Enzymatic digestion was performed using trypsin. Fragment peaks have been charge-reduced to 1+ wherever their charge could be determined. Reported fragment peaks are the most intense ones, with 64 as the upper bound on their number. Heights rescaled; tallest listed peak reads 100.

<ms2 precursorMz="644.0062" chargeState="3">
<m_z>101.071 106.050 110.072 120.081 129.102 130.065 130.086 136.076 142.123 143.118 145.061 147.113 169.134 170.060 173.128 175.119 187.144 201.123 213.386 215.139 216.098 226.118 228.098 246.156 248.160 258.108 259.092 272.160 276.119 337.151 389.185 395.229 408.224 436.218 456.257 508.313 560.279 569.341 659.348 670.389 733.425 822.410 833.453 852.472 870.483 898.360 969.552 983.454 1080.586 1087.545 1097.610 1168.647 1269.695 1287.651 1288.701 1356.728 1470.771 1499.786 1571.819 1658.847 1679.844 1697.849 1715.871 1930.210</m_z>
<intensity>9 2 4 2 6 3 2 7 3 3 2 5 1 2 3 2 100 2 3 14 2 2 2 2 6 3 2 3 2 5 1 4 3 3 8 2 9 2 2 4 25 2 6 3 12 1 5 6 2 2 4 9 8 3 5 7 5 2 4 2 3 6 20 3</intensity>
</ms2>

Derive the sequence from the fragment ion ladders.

Precursor m/z 644.0062, charge 3+, neutral mass 1928.997 Da.

Beginning at water plus a proton (19.018), read the y ions from the C-terminus:
y1 147.113: +128.095 = K
y2 248.160: +101.047 = T
y3 395.229: +147.069 = F
y4 508.313: +113.084 = L/I
y6 733.425: +225.112 = a gap (could be P + Q, in either order)
y7 870.483: +137.058 = H
y8 969.552: +99.069 = V
y9 1097.610: +128.058 = Q
y10 1168.647: +71.037 = A
y11 1269.695: +101.048 = T
y12 1356.728: +87.033 = S
y13 1470.771: +114.043 = N
y14 1571.819: +101.048 = T
y15 1658.847: +87.028 = S
y16 1715.871: +57.024 = G
Intact peptide (MH+) less the final y ion: 214.13 = a gap (could be L/I + T, in either order)

b ladder as read from the N-terminus, with a proton (1.007) as the base:
b2 215.139: +214.132 = a gap (could be L/I + T, in either order)
b3 272.160: +57.021 = G

Together the steps give [gap 214.132]GSTNSTAQVH[gap 225.112]LFTK, with each open stretch written as its mass. L stands for leucine or isoleucine, which have the same mass.

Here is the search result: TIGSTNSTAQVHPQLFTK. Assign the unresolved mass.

TI weighs 214.132, for the gap of 214.132.
PQ weighs 225.111, for the gap of 225.112.
Its calculated mass is 1928.996 Da, and the precursor gives 1928.997.

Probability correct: 99%
Assignments: a2 187.144, y6 733.425, y16 1715.871, b2 215.139, y7 870.483, imm. Q 101.071, y10 1168.647, y11 1269.695, y12 1356.728, y1-H2O 129.102, y16-H2O 1697.849, y2 248.160, y8 969.552, y1 147.113, y13 1470.771, y3 395.229, imm. H 110.072, y9 1097.610, y14 1571.819, y7-H2O 852.472, b3 272.160, y1-NH3 130.086, imm. F 120.081, y15 1658.847, y4 508.313, int. TN 216.098, y9-NH3 1080.586, int. PQ 226.118, int. GS 145.061